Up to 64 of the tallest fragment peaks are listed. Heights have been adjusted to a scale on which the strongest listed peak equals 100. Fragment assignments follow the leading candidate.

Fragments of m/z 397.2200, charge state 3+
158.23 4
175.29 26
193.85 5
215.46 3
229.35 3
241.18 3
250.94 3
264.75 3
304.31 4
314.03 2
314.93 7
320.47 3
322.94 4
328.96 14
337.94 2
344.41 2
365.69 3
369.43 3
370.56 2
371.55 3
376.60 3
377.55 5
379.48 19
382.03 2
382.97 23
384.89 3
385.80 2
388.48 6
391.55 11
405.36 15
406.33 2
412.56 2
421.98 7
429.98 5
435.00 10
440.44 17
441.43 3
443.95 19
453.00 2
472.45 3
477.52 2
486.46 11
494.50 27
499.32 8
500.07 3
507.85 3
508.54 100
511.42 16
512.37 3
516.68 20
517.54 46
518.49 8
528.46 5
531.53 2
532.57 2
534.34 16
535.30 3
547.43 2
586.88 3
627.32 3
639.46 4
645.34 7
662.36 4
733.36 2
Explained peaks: [(175.29, "y1+"), (304.31, "y2+"), (405.36, "y3+"), (534.34, "y4+"), (662.36, "y5+"), (733.36, "y6+"), (528.46, "b3+"), (328.96, "b4++"), (443.95, "b6++"), (508.54, "b7++"), (440.44, "b2-NH3+"), (511.42, "b3-NH3+"), (435.00, "b6-H2O++"), (499.32, "b7-H2O++"), (391.55, "prec-H2O+++"), (406.33, "y3+ iso1"), (441.43, "b2-NH3+ iso1"), (512.37, "b3-NH3+ iso1"), (535.30, "y4+ iso1")]
First choice: [+229.1629]-RAAQETER
Confidence in the match: 0.99
Could also be: none
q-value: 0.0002 | Precursor neutral mass: 1188.638 Da | Order not shown by the fragments: R1-A2

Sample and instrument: The sample derives from Homo sapiens. Cleaved with trypsin. Acquired on Orbitrap Fusion Lumos with CID. Expect fragment mass errors of up to 0.5 m/z.